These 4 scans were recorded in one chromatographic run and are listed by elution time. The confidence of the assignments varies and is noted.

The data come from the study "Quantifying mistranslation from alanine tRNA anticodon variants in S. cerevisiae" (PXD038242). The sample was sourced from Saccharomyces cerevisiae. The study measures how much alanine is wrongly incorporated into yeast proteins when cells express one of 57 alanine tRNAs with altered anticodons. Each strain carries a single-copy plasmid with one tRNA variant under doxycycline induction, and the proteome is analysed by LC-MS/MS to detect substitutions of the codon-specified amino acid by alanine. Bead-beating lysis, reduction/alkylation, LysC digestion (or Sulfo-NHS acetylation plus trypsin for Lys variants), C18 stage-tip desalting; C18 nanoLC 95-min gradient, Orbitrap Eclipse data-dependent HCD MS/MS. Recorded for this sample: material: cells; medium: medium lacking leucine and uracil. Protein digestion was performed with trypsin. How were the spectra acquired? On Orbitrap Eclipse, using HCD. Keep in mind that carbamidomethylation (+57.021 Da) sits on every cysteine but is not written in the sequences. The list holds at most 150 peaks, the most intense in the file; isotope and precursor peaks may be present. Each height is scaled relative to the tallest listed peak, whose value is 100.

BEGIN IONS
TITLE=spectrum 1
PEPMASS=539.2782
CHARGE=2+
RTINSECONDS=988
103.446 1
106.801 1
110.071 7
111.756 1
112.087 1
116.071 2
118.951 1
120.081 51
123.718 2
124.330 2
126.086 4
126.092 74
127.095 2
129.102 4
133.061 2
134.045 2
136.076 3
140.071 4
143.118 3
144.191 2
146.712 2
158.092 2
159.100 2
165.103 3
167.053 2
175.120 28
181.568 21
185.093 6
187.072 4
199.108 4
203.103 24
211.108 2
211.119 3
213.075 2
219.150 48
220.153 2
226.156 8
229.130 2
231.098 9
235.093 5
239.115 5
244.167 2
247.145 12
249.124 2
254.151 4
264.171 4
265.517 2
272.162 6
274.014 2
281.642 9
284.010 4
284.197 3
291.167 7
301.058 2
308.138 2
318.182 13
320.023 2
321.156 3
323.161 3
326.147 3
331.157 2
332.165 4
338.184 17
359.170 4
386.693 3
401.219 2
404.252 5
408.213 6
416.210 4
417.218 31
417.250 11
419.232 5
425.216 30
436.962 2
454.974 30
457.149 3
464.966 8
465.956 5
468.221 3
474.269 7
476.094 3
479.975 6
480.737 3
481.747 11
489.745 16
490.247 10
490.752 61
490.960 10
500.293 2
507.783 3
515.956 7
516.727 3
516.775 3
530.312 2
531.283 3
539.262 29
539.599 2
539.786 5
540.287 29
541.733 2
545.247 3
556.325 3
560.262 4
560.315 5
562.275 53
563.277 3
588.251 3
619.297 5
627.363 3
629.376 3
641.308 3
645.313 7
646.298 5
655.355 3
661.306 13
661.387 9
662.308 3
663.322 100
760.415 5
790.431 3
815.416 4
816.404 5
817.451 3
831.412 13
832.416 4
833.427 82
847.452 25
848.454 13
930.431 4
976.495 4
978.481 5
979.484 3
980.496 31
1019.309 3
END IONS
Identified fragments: 126.092 (imm K(ac)-NH3); 127.095 (imm K(ac)-NH3 iso1); 129.102 (y1-H2O); 143.118 (imm K(ac)); 203.103 (a2); 231.098 (b2); 291.167 (y3); 404.252 (y4); 661.387 (y6); 790.431 (y7); 847.452 (y8); 848.454 (y8 iso1); 976.495 (y9)
Best candidate: TEGESK(ac)LSGK
Estimated probability: 0.55

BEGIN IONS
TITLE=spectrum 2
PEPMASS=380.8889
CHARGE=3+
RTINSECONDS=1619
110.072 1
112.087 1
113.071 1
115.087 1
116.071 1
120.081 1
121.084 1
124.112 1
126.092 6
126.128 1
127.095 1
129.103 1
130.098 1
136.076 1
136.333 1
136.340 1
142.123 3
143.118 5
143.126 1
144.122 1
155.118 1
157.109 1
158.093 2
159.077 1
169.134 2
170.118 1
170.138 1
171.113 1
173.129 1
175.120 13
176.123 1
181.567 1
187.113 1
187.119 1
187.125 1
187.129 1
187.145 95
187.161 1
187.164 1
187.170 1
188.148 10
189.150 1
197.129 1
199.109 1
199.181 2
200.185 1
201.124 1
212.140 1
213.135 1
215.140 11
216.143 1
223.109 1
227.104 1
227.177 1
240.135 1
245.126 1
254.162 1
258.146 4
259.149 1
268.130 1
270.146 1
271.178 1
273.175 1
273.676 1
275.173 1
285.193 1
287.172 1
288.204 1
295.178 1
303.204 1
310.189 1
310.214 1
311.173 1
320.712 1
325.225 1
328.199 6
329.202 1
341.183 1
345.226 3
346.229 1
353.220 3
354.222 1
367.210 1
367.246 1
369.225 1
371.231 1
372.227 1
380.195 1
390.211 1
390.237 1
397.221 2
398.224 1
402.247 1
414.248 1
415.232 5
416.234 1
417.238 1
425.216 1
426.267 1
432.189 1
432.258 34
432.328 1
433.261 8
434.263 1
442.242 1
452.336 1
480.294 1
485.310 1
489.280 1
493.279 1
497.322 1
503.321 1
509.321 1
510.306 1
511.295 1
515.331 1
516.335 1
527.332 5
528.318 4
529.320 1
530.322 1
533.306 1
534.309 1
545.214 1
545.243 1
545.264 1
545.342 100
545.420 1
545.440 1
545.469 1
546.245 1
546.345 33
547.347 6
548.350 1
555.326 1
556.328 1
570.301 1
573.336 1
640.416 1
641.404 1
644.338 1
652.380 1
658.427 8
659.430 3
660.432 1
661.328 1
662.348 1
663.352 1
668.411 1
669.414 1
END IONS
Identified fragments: 112.087 (imm R-NH3); 157.109 (y1-H2O); 158.093 (y1-NH3); 175.120 (y1); 176.123 (y1 iso1); 254.162 (b2); 367.246 (b3); 390.211 (y3); 489.280 (y4); 652.380 (b6); 661.328 (y6)
Best candidate: RPLIGDVTNR
Estimated probability: 0.30

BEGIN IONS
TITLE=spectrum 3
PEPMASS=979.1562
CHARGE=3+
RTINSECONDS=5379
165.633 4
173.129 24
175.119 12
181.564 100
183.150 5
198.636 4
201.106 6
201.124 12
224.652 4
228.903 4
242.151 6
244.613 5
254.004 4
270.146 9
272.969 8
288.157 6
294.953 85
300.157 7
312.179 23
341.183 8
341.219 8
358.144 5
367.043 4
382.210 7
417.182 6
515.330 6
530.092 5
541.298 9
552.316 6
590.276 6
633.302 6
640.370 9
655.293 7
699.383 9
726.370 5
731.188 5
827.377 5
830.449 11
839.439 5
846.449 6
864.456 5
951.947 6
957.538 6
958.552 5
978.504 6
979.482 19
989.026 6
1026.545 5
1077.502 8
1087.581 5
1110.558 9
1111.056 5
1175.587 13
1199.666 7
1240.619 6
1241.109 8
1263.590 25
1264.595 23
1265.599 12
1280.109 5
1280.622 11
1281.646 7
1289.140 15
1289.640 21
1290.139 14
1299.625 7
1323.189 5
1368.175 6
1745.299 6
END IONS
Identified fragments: 173.129 (a2); 175.119 (y1); 201.124 (b2); 270.146 (b3-H2O); 288.157 (b3); 341.183 (b4-H2O); 341.219 (NIL internal); 358.144 (PME internal); 515.330 (y4); 830.449 (y14-H2O^2); 957.538 (y8); 989.026 (y16^2); 1110.558 (y18^2); 1111.056 (y18^2 iso1); 1199.666 (y10); 1240.619 (y20^2); 1241.109 (y20^2 iso1); 1280.622 (y21-NH3^2); 1289.140 (y21^2); 1289.640 (y21^2 iso1); 1290.139 (y21^2 iso2); 1368.175 (y23^2)
Best candidate: SISAPMENEEK(ac)NINHLEVDIDNILR
Estimated probability: 0.90
Protein match: Serine/threonine-protein kinase GIN4 (GIN4, Q12263); Order taken from the database: S1-I2, M6-E7, N8-E9, E10-H15, L16-E17, V18-D21, N22-L24

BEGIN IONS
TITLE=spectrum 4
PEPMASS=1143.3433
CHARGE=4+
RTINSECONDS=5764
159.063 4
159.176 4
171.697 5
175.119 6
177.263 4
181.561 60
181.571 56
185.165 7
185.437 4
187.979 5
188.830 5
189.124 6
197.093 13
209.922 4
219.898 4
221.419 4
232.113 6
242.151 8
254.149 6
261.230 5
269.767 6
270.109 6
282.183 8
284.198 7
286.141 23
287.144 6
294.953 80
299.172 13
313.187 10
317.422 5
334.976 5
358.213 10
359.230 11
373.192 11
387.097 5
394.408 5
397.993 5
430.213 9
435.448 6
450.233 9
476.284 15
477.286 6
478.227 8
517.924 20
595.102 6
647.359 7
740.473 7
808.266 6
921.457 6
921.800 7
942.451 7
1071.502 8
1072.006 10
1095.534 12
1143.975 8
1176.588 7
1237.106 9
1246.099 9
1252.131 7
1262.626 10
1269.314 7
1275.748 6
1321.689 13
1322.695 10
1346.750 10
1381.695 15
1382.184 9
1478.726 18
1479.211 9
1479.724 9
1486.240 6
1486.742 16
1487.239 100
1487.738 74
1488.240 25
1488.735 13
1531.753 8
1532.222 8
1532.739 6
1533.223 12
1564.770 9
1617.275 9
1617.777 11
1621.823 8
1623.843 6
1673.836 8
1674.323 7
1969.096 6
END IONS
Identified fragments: no assignments
Best candidate: unassigned